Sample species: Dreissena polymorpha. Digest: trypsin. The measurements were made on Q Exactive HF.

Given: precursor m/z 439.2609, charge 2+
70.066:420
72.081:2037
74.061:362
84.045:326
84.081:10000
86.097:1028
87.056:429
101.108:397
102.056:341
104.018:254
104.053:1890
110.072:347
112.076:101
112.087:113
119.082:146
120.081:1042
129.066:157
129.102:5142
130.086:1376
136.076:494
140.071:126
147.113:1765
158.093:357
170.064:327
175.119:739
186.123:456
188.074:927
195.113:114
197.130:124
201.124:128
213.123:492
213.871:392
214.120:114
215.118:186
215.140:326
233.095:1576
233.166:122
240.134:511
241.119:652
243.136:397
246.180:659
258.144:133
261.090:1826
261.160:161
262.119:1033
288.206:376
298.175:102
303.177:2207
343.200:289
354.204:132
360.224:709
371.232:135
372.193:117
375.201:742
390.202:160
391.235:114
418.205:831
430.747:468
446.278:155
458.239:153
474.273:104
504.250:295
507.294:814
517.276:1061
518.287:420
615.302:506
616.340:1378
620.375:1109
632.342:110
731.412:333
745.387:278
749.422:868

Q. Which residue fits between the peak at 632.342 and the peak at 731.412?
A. The gap equals 99.070 and corresponds to valine (V), which has a residue mass of 99.068.

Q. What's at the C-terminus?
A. Lysine (K).

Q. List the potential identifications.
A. KELFNVK, 0.99

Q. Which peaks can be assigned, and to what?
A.
- 72.08: imm V
- 84.05: imm E-H2O
- 84.08: imm K-NH3
- 86.10: imm L/I
- 87.06: imm N
- 101.11: a1
- 102.06: imm E
- 120.08: imm F
- 129.10: y1-H2O
- 130.09: y1-NH3
- 147.11: y1
- 240.13: b2-H2O
- 241.12: b2-NH3
- 246.18: y2
- 258.14: b2
- 343.20: y3-NH3
- 354.20: b3-NH3
- 360.22: y3
- 371.23: b3
- 372.19: int ELF-H2O
- 375.20: int LFN
- 390.20: int ELF
- 430.75: p-NH3^2
- 474.27: int LFNV
- 507.29: y4
- 615.30: b5-NH3
- 620.38: y5
- 632.34: b5
- 731.41: b6
- 749.42: y6

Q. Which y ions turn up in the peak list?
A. y1, y2, y3, y4, y5 and y6.

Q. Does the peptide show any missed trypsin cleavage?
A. Cleavage was missed after K1, for a total of 1.

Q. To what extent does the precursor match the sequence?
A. A theoretical m/z of 439.2607 puts the error at +0.4 ppm.

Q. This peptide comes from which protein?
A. NTR domain-containing protein (DPMN_172131, A0A9D4E2J1), residues 855 to 861.